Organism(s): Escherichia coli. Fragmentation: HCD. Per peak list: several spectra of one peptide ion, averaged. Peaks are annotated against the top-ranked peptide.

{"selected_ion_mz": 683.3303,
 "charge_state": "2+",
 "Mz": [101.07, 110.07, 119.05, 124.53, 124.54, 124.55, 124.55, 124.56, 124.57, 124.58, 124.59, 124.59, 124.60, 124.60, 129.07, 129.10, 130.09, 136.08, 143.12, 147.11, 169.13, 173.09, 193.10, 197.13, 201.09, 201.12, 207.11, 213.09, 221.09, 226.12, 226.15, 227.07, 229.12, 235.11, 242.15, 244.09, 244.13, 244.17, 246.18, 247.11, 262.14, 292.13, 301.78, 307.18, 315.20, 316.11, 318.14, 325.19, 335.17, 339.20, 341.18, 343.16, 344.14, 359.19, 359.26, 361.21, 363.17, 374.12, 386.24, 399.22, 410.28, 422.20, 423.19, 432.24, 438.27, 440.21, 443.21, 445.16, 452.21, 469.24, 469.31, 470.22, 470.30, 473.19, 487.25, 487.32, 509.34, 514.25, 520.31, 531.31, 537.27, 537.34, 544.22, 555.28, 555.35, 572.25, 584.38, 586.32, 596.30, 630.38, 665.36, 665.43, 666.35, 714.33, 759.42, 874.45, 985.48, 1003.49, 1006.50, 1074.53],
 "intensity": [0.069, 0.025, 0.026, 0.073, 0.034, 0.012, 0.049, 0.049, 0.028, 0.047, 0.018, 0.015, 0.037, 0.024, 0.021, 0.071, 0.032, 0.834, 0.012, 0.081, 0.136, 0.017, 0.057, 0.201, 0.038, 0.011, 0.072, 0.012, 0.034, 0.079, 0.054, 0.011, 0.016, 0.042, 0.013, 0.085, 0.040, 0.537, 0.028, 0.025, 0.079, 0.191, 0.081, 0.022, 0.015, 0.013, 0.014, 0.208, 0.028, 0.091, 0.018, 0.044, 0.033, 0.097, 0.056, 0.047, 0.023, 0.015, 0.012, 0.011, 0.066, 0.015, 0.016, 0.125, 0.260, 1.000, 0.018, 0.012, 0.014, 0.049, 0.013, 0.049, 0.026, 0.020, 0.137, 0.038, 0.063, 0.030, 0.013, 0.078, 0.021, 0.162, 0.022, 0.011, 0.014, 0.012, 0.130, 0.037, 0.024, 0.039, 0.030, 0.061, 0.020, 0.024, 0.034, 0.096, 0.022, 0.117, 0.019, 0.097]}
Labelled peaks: 147.11 = y1, 262.14 = y2, 361.21 = y3, 432.24 = y4, 531.31 = y5, 630.38 = y6, 759.42 = y7, 874.45 = y8, 1003.49 = y9, 1074.53 = y10, 129.07 = b2, 292.13 = b3, 363.17 = b4, 129.10 = y1-H2O, 130.09 = y1-NH3, 244.13 = y2-H2O, 985.48 = y9-H2O, 101.07 = a2, 335.17 = a4, 316.11 = internal AED, 344.14 = internal DEV, 374.12 = internal EDE, 399.22 = internal EVVA, 443.21 = internal DEVV, 445.16 = internal AEDE, 473.19 = internal EDEV, 136.08 = Imm-Y
Peptide candidates:
1) AGYAEDEVVAVS(+27.99)K: 99%
Modified residues: formylation on S12 | Elemental formula: C59H92N14O23 | Monoisotopic mass: 1364.6460 Da | Explained intensity: 31% | Bond coverage: 11 of 12 | Stretches of unproven order: A1-G2